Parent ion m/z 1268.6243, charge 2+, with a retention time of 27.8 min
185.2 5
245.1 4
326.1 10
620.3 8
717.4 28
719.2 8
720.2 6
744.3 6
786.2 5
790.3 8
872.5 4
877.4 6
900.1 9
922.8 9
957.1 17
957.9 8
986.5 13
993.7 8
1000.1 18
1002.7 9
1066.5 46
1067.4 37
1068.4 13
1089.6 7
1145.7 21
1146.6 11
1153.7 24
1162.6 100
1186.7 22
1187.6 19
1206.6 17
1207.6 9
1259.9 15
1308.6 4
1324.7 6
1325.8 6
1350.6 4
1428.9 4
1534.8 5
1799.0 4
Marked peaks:
620.3  y5
719.2  y6
877.4  y8
1534.8  y14
1000.1  y18 2+
1162.6  y21 2+
1002.7  b9
1066.5  b20 2+
1153.7  y21-H2O 2+
1186.7  b22-H2O 2+
185.2  a2
1259.9  precursor-H2O 2+
Proposed peptide: LVPLDYGEDDKNATKGTVNTEEK
Conf.: 90%
Alternatives: n/a
Modified residues: none
Error: +0.0 ppm
Intensity explained: 47%
Species: Mus musculus
Order not shown by the fragments: L1-V2, P3-D5, Y6-D9, D10-K15, G16-T17, N19-T20, E21-K23

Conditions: Cleaved with trypsin. The instrument was Orbitrap Fusion, and the fragmentation method was HCD. Low-resolution MS/MS; allow 0.5 m/z on fragment masses.